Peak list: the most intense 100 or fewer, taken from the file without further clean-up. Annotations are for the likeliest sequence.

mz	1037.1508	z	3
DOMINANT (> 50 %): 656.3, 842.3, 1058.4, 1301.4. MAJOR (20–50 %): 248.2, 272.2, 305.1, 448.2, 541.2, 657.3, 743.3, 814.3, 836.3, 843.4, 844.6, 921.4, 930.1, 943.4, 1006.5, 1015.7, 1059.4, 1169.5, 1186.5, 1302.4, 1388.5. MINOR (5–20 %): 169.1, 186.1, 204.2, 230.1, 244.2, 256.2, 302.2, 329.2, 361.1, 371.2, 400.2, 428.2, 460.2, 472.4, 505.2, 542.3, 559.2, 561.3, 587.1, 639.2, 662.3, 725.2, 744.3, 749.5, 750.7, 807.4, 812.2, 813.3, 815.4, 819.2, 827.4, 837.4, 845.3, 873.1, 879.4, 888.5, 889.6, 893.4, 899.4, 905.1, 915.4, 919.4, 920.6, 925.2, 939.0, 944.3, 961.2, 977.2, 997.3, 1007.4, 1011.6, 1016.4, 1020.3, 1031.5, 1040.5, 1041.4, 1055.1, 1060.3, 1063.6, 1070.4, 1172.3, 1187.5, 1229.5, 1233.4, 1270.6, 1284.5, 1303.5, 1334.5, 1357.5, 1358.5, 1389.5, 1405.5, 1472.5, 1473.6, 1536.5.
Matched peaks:
- y2+ +TK, 248.2
- y3+ +L, 361.1
- y4+ +S, 448.2
- y5+ +L, 561.3
- y6+ +T, 662.3
- y7+ +S, 749.5
- y8+ +S, 836.3
- y10+ +SM(ox), 1070.4
- y11+ +Y, 1233.4
- y12+ +T, 1334.5
- y16++, 905.1
- b3+ +RDG, 329.2
- b4+ +V, 428.2
- b5+ +L, 541.2
- b6+ +D, 656.3
- b7+ +S, 743.3
- b8+ +V, 842.3
- b9+ +T, 943.4
- b9++, 472.4
- b10+ +D, 1058.4
- b11+ +Q, 1186.5
- b12+ +D, 1301.4
- b13+ +S, 1388.5
- b15++ +K(cam)D, 845.3
- b16++ +S, 888.5
- b17++ +T, 939.0
- y2-H2O+, 230.1
- b6-NH3+, 639.2
- b7-H2O+, 725.2
- b10-H2O+, 1040.5
- b10-NH3+, 1041.4
- b11-NH3+, 1169.5
- b12-NH3+, 1284.5
- b16-H2O++, 879.4
- b18-H2O++, 1011.6
- a2+, 244.2
- a8+, 814.3
- b5+ M+1, 542.3
- b6+ M+1, 657.3
- b7+ M+1, 744.3
- y8+ M+1, 837.4
- b8+ M+1, 843.4
- b9+ M+1, 944.3
- b10+ M+1, 1059.4
- b11+ M+1, 1187.5
- b12+ M+1, 1302.4
- b13+ M+1, 1389.5
Interpretation: RDGVLDSVTDQDSK(cam)DSTYSM(ox)SSTLSLTK (70%) or RDGVLDSVTDQDSKD(cam)STYSM(ox)SSTLSLTK (15%) or another sequence or form (15%)
The fragments leave the site open.

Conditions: The biological source of the sample is Plasmodium berghei ANKA. Sample details: strain: ANKA; material: purified gametocytes; extract: co-immunoprecipitation, on-bead trypsin digest. Cleavage enzyme: trypsin. The spectra were recorded on Orbitrap Fusion Lumos. MS2 resolution: low (0.5 m/z tolerance).